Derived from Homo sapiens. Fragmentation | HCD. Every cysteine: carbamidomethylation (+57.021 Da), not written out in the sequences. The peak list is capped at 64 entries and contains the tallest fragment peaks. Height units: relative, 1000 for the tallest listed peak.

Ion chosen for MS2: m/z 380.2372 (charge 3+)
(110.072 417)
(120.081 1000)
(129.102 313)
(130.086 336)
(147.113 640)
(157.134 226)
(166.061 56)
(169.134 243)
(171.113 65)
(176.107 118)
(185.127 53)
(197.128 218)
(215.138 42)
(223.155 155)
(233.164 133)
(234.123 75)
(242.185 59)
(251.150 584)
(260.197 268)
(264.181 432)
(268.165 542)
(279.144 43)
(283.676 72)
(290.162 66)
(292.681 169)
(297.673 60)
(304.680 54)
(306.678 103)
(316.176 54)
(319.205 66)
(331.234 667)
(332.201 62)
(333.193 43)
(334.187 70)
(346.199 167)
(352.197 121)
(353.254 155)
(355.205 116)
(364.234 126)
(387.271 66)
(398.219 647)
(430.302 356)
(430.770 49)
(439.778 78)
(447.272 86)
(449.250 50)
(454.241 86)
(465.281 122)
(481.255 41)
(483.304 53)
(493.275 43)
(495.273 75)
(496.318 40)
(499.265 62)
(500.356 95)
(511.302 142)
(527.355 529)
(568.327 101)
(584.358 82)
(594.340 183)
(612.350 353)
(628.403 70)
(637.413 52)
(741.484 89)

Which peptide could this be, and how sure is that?
FLHLTPVAIK, 0.99

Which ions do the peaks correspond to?
  147.11 y1
  260.20 y2
  331.23 y3
  430.30 y4
  527.36 y5
  264.18 y5^2
  628.40 y6
  741.48 y7
  439.78 y8^2
  496.32 y9^2
  398.22 b3
  511.30 b4
  612.35 b5
  306.68 b5^2
  355.21 b6^2
  129.10 y1-H2O
  130.09 y1-NH3
  242.19 y2-H2O
  430.77 y8-H2O^2
  594.34 b5-H2O
  297.67 b5-H2O^2
  346.20 b6-H2O^2
  233.16 a2
  483.30 a4
  584.36 a5
  157.13 AI-CO internal
  169.13 PV-CO internal
  171.11 VA internal
  185.13 AI internal
  197.13 PV internal
  215.14 LT internal
  223.16 LH-CO internal
  251.15 LH internal
  268.17 PVA internal
  334.19 HLT-H2O internal
  352.20 HLT internal
  364.23 LHL internal
  449.25 HLTP internal
  465.28 LHLT internal
  110.07 H immonium
  120.08 F immonium